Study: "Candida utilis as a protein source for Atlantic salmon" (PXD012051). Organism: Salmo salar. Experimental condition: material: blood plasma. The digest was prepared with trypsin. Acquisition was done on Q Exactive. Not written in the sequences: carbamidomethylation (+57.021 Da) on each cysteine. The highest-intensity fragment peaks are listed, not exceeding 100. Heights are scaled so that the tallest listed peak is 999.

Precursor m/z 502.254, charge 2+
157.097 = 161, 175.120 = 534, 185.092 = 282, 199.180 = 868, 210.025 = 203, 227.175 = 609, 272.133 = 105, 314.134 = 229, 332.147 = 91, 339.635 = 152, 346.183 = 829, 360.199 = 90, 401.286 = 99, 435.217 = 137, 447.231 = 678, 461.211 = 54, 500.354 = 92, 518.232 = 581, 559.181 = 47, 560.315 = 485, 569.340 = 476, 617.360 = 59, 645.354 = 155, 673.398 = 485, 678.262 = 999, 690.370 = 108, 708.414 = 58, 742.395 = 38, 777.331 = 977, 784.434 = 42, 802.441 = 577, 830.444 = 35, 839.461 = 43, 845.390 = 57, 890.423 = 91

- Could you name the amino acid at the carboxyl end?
  Arginine, i.e. R.

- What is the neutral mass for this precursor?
  1002.493 Da, calculated as (m/z − 1.00728) × 2.

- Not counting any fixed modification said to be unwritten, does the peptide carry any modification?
  Negative.

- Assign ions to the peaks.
  175.120  y1 +R
346.183  y4 +GGG
461.211  y5 +D
518.232  y6 +G
678.262  y7 +C
339.635  y7++
777.331  y8 +V
890.423  y9 +L
227.175  b2 +LL
272.133  y3-NH3
199.180  a2

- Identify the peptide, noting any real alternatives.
  LLVCGDGGGR 99%

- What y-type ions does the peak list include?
  y1, y4, y5, y6, y7, y8 and y9.